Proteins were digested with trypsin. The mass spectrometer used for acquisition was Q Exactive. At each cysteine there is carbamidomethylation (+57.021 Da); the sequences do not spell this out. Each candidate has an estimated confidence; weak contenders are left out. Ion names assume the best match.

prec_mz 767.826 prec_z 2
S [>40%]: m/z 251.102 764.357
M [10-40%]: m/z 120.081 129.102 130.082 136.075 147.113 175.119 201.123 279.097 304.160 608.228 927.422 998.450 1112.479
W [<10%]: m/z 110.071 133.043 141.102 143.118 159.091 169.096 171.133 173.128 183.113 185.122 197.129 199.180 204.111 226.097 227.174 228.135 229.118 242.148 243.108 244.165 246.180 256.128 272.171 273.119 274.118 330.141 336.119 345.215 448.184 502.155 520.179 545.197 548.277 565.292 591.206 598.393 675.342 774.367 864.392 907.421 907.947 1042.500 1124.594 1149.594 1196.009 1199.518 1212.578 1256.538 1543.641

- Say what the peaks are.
  175.119 y1 | 304.160 y2 | 764.357 y6 | 927.422 y7 | 998.450 y8 | 1112.479 y9 | 1199.518 y10 | 1256.538 y11 | 279.097 b2 | 336.119 b3 | 608.228 b6 | 591.206 b6-NH3 | 251.102 a2 | 273.119 internal SNA | 330.141 internal GSNA | 120.081 imm F | 136.075 imm Y

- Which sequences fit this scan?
  DYGSNAYPFTDER [0.99]

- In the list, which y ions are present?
  y1, y2, y6, y7, y8, y9, y10 and y11.

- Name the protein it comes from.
  protein-disulfide reductase (GSMUA_212900.1, A0A804IAE7, Musa acuminata), residues 154 to 166.